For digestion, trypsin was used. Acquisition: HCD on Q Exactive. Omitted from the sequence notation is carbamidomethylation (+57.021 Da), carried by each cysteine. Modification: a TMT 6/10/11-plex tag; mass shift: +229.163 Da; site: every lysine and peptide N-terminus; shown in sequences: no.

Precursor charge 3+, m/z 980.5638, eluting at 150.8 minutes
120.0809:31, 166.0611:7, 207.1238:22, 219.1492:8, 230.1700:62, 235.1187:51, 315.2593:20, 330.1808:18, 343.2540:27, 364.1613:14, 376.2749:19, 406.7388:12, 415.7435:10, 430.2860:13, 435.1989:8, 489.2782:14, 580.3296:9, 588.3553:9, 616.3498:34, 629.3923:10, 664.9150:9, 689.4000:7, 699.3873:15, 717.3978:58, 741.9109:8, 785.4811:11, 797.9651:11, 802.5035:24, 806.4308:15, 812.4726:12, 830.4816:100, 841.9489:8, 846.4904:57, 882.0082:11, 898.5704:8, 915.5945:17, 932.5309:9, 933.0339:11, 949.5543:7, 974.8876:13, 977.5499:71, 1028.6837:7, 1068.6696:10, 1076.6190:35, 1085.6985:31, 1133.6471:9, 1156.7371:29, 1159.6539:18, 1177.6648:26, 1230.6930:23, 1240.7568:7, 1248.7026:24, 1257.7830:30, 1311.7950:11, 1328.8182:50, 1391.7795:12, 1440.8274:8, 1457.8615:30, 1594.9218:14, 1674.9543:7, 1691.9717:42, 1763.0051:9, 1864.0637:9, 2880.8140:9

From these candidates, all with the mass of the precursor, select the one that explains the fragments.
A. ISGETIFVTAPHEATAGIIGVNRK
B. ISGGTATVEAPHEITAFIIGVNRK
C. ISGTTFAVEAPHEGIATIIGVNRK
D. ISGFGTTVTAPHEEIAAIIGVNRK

A - ISGETIFVTAPHEATAGIIGVNRK. The b and y ion matches total 31 for A, 6 for B, 8 for C and 6 for D.

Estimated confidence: 99%
Annotation:
- immonium F, 120.0809
- internal PH-CO, 207.1238
- cleaved tag, 230.1700
- internal PH, 235.1187
- a1, 315.2593
- b1, 343.2540
- internal PHE, 364.1613
- y1, 376.2749
- b2, 430.2860
- internal APHE, 435.1989
- a4, 588.3553
- b4, 616.3498
- y10 2+, 629.3923
- y11 2+, 664.9150
- a5, 689.4000
- b5-H2O, 699.3873
- b5, 717.3978
- b12 2+, 741.9109
- y5-NH3, 785.4811
- y13 2+, 797.9651
- y5, 802.5035
- b13 2+, 806.4308
- b6-H2O, 812.4726
- b6, 830.4816
- b14 2+, 841.9489
- y14 2+, 846.4904
- y15 2+, 882.0082
- y6-NH3, 898.5704
- y6, 915.5945
- y16 2+, 932.5309
- y16 2+ isotope, 933.0339
- a7, 949.5543
- parent-NH3 3+, 974.8876
- b7, 977.5499
- y7, 1028.6837
- y8-NH3, 1068.6696
- b8, 1076.6190
- y8, 1085.6985
- y9, 1156.7371
- b9-H2O, 1159.6539
- b9, 1177.6648
- b10-H2O, 1230.6930
- y10-NH3, 1240.7568
- b10, 1248.7026
- y10, 1257.7830
- y11-NH3, 1311.7950
- y11, 1328.8182
- y12-NH3, 1440.8274
- y12, 1457.8615
- y13, 1594.9218
- y14-NH3, 1674.9543
- y14, 1691.9717
- y15, 1763.0051
- y16, 1864.0637